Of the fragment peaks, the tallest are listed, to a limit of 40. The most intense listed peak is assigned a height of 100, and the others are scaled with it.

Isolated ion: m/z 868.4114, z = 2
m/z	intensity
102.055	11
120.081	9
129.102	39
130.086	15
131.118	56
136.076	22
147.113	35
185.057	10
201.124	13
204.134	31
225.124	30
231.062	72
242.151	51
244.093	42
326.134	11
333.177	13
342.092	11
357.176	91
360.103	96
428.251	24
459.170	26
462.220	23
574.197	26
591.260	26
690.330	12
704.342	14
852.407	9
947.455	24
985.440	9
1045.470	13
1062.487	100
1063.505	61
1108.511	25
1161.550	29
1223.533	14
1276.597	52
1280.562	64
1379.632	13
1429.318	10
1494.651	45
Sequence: LQDVGN(deam)EQFLEEEGK (prob. 0.90)
PTMs: deamidation on N6 | Explained intensity: 44% | Species: Homo sapiens | Precursor neutral mass: 1734.808 Da
Fragment ions: 102.055 imm E; 120.081 imm F; 129.102 y1-H2O+; 130.086 y1-NH3+; 147.113 y1+; 204.134 y2+; 225.124 b2-NH3+; 242.151 b2+; 333.177 y3+; 357.176 b3+; 462.220 y4+; 591.260 y5+; 690.330 y12++; 704.342 y6+; 1108.511 y9+; 1223.533 y10+; 1280.562 y11+; 1379.632 y12+; 1494.651 y13+

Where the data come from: The biological material was derived from Homo sapiens. Sample conditions: method: Q Exactive, LC-MS/MS. enzyme=trypsin. Fragment ions were generated by HCD.